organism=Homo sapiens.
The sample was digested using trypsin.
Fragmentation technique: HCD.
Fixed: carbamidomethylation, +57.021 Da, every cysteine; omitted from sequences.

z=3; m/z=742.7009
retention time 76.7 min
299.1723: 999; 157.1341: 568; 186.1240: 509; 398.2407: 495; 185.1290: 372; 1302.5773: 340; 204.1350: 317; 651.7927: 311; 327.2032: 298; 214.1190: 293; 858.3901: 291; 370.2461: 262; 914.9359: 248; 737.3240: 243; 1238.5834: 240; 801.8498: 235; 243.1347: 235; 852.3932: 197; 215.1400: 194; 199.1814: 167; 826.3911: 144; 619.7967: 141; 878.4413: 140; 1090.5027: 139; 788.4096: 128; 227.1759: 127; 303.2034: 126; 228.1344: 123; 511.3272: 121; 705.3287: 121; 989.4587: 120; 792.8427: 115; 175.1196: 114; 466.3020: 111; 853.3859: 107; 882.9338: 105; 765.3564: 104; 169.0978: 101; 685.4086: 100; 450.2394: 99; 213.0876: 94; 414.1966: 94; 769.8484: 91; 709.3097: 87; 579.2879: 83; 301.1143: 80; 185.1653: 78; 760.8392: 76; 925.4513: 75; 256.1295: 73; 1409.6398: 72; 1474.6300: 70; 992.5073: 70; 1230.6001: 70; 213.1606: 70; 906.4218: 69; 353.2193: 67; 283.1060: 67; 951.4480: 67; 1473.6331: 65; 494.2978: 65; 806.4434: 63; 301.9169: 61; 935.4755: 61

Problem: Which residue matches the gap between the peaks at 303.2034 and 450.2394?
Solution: The difference is 147.0360, which corresponds to methionine (M) with oxidation, residue mass 147.0354.

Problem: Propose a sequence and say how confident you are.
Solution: {"AINVLLEGNPDTHSWEM[+15.9949]VGK": 0.99}

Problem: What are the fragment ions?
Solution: b3 = 299.1723 | a2 = 157.1341 | y2-H2O = 186.1240 | b4 = 398.2407 | b2 = 185.1290 | y11 = 1302.5773 | y2 = 204.1350 | y11++ = 651.7927 | int(INV) = 327.2032 | int(NV) = 214.1190 | y15++ = 858.3901 | a4 = 370.2461 | y16++ = 914.9359 | y13++ = 737.3240 | y11-CH4SO = 1238.5834 | y14++ = 801.8498 | int(LE) = 243.1347 | y7 = 852.3932 | int(LE-CO) = 215.1400 | int(LL-CO) = 199.1814 | y15-CH4SO++ = 826.3911 | y11-CH4SO++ = 619.7967 | y9 = 1090.5027 | int(LL) = 227.1759 | y3 = 303.2034 | int(IN) = 228.1344 | b5 = 511.3272 | y13-CH4SO++ = 705.3287 | y8 = 989.4587 | y14-H2O++ = 792.8427 | y16-CH4SO++ = 882.9338 | y6 = 765.3564 | y4 = 450.2394 | int(PD) = 213.0876 | int(LEGN) = 414.1966 | y14-CH4SO++ = 769.8484 | y5 = 579.2879 | int(EGN) = 301.1143 | int(VL-CO) = 185.1653 | y8-CH4SO = 925.4513 | y13-CH4SO = 1409.6398 | y13 13C = 1474.6300 | int(VL) = 213.1606 | y16-NH3++ = 906.4218 | int(EGN-H2O) = 283.1060 | y13 = 1473.6331 | b5-NH3 = 494.2978

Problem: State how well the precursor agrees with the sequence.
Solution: Error in ppm: +1.0 (calculated m/z 742.7002).

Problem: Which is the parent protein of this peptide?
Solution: Ubiquitin-associated protein 2-like (UBAP2L, Q14157), residues 82 to 101.